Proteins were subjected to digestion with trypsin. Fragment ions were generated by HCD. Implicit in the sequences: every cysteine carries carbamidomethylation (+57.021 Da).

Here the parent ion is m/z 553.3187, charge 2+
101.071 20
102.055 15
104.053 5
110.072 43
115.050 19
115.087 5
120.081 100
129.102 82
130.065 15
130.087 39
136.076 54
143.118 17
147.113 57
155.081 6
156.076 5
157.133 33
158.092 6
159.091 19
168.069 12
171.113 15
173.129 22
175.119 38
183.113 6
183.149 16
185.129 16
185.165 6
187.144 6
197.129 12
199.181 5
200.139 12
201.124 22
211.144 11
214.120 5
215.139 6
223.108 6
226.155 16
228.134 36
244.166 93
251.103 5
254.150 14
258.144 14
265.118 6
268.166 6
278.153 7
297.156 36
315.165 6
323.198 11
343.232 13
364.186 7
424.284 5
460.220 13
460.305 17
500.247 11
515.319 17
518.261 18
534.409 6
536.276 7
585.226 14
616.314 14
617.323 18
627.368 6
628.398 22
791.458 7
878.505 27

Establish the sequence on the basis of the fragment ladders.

A neutral mass of 1104.623 Da follows from the precursor at m/z 553.3187 with charge 2+.

y ladder, starting at 19.018 for water plus a proton, read from the C-terminus:
y1 147.113: +128.095 = K
y2 244.166: +97.053 = P
y3 343.232: +99.066 = V
y5 515.319: +172.087 = a mass that would fit A + T
y6 628.398: +113.079 = L/I
y7 791.458: +163.060 = Y
y8 878.505: +87.047 = S
Step from the last y ion to MH+: 227.13 = a mass that would fit A + R, or L/I + N, or Q + V

The b ions, taken from the N-terminus, build up from a proton (1.007):
b 115.050: +114.043 = a mass that would fit N, or G + G
b 228.134: +113.084 = L/I
b 315.165: +87.031 = S

Combined: <gap 114.043>LSYL<gap 172.087>VPK. These steps give only the mass of each gap. Read L as L or I.

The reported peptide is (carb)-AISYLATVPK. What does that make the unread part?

Gap 114.043 -> (carb)-A (114.043)
Gap 172.087 -> AT (172.085)
The peptide's calculated mass is 1104.618 Da.

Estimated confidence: 99%
Peak labels: 147.113 (y1), 244.166 (y2), 343.232 (y3), 515.319 (y5), 628.398 (y6), 791.458 (y7), 878.505 (y8), 115.050 (b1), 228.134 (b2), 315.165 (b3), 129.102 (y1-H2O), 130.087 (y1-NH3), 226.155 (y2-H2O), 297.156 (b3-H2O), 460.220 (b4-H2O), 200.139 (a2), 364.186 (internal ISY), 136.076 (imm(Y))